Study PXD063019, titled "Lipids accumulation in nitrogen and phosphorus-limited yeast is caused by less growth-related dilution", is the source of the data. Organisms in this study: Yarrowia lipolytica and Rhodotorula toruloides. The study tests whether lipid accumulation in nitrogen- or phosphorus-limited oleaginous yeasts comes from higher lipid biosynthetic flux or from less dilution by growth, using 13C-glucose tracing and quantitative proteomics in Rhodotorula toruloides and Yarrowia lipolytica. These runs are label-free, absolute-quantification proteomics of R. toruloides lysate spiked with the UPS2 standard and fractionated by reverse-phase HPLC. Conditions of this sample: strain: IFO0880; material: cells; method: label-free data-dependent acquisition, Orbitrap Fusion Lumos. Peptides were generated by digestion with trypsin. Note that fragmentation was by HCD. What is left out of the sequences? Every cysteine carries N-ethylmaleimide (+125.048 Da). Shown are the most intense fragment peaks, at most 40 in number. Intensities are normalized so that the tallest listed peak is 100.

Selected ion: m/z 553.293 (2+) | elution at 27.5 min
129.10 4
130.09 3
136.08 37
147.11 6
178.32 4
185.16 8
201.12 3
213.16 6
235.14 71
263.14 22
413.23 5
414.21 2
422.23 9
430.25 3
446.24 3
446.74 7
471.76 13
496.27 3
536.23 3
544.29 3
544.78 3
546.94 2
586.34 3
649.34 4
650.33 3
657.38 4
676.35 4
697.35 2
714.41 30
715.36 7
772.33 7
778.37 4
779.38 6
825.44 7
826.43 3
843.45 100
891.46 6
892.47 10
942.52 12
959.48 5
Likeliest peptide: YVEGARPWK, probability 99%
Mods: none | Elemental formula: C52H76N14O13 | Intensity explained: 78% | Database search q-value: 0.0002
Fragment assignments: 129.10 -> y_1-H2O, 130.09 -> y_1-NH3, 136.08 -> Imm-Y, 147.11 -> y_1, 235.14 -> a_2, 263.14 -> b_2, 414.21 -> internal EGAR, 422.23 -> y_7++, 430.25 -> y_3, 471.76 -> y_8++, 544.29 -> parent-H2O++, 544.78 -> parent-NH3++, 657.38 -> y_5, 676.35 -> b_6, 714.41 -> y_6, 825.44 -> y_7-H2O, 826.43 -> y_7-NH3, 843.45 -> y_7, 942.52 -> y_8, 959.48 -> b_8